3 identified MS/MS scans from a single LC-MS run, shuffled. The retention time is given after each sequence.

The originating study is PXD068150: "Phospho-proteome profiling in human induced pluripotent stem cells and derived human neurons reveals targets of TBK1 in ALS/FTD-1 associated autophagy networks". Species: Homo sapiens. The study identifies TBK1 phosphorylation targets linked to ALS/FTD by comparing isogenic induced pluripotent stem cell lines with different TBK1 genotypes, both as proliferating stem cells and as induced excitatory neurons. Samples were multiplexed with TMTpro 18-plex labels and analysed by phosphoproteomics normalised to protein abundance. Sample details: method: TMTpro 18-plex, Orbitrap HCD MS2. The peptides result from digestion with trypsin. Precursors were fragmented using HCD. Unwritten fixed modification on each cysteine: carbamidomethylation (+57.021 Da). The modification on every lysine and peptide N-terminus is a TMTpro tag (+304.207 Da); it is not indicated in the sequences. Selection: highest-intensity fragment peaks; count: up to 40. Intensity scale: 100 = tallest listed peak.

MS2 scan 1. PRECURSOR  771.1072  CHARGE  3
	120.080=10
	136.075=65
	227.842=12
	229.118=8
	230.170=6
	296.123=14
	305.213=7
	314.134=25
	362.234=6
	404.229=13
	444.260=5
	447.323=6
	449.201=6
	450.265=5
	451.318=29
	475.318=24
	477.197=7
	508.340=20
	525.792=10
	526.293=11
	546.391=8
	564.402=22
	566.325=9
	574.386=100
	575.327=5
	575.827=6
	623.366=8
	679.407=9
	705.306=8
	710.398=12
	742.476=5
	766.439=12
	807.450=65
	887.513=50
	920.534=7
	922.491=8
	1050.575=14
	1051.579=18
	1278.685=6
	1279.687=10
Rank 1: GLVPTDYVEILPSDGK
Certainty: very high, 99%
Fragment assignments:
	120.080=10 <?>
	136.075=65 <Imm-Y>
	227.842=12 <?>
	229.118=8 <internal VE>
	230.170=6 <?>
	296.123=14 <internal PTD-H2O>
	305.213=7 <whole tag>
	314.134=25 <internal PTD>
	362.234=6 <b1>
	404.229=13 <y5^2+>
	444.260=5 <?>
	447.323=6 <a2>
	449.201=6 <?>
	450.265=5 <?>
	451.318=29 <y1>
	475.318=24 <b2>
	477.197=7 <internal PTDY>
	508.340=20 <y2>
	525.792=10 <?>
	526.293=11 <?>
	546.391=8 <a3>
	564.402=22 <?>
	566.325=9 <?>
	574.386=100 <b3>
	575.327=5 <?>
	575.827=6 <?>
	623.366=8 <y3>
	679.407=9 <?>
	705.306=8 <internal PTDYVE>
	710.398=12 <y4>
	742.476=5 <?>
	766.439=12 <?>
	807.450=65 <y5>
	887.513=50 <b6>
	920.534=7 <y6>
	922.491=8 <?>
	1050.575=14 <b7>
	1051.579=18 <b7 13C>
	1278.685=6 <b9>
	1279.687=10 <?>
RT (min): 191.9

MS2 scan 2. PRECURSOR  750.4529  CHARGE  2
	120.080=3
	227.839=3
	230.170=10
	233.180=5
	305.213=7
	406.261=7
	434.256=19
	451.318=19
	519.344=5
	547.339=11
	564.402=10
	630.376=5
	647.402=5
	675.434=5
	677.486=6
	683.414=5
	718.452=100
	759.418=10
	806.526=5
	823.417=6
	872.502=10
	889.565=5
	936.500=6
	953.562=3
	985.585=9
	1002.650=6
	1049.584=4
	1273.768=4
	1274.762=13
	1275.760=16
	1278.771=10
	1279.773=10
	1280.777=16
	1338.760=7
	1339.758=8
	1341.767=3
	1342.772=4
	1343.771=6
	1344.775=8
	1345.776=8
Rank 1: ELM[Oxidation]ELLK
Certainty: very high, 99%
Fragment assignments:
	120.080=3 <?>
	227.839=3 <?>
	230.170=10 <?>
	233.180=5 <?>
	305.213=7 <whole tag>
	406.261=7 <a1>
	434.256=19 <b1>
	451.318=19 <y1>
	519.344=5 <a2>
	547.339=11 <b2>
	564.402=10 <y2>
	630.376=5 <b3-CH4SO>
	647.402=5 <?>
	675.434=5 <?>
	677.486=6 <y3>
	683.414=5 <?>
	718.452=100 <precursor-CH4SO^2+>
	759.418=10 <b4-CH4SO>
	806.526=5 <y4>
	823.417=6 <b4>
	872.502=10 <b5-CH4SO>
	889.565=5 <y5-CH4SO>
	936.500=6 <b5>
	953.562=3 <y5>
	985.585=9 <b6-CH4SO>
	1002.650=6 <y6-CH4SO>
	1049.584=4 <b6>
	1273.768=4 <?>
	1274.762=13 <?>
	1275.760=16 <?>
	1278.771=10 <?>
	1279.773=10 <?>
	1280.777=16 <?>
	1338.760=7 <?>
	1339.758=8 <?>
	1341.767=3 <?>
	1342.772=4 <?>
	1343.771=6 <?>
	1344.775=8 <?>
	1345.776=8 <?>
RT (min): 159.0

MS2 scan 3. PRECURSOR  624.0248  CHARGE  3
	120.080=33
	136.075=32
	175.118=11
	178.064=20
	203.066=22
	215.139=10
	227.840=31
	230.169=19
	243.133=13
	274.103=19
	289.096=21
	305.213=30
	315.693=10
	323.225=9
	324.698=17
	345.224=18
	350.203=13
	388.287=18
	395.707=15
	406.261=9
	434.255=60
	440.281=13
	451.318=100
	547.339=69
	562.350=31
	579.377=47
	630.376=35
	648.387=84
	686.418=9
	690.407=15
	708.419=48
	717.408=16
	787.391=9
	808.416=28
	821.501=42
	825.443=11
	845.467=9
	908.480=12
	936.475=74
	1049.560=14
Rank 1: ELTCQILEQK
Certainty: very high, 99%
Fragment assignments:
	120.080=33 <?>
	136.075=32 <?>
	175.118=11 <?>
	178.064=20 <?>
	203.066=22 <?>
	215.139=10 <internal LT>
	227.840=31 <?>
	230.169=19 <?>
	243.133=13 <internal LE>
	274.103=19 <?>
	289.096=21 <internal CQ>
	305.213=30 <whole tag>
	315.693=10 <?>
	323.225=9 <?>
	324.698=17 <?>
	345.224=18 <?>
	350.203=13 <?>
	388.287=18 <?>
	395.707=15 <?>
	406.261=9 <a1>
	434.255=60 <b1>
	440.281=13 <?>
	451.318=100 <y1>
	547.339=69 <b2>
	562.350=31 <y2-NH3>
	579.377=47 <y2>
	630.376=35 <b3-H2O>
	648.387=84 <b3>
	686.418=9 <?>
	690.407=15 <y3-H2O>
	708.419=48 <y3>
	717.408=16 <?>
	787.391=9 <?>
	808.416=28 <b4>
	821.501=42 <y4>
	825.443=11 <?>
	845.467=9 <?>
	908.480=12 <a5>
	936.475=74 <b5>
	1049.560=14 <b6>
RT (min): 152.1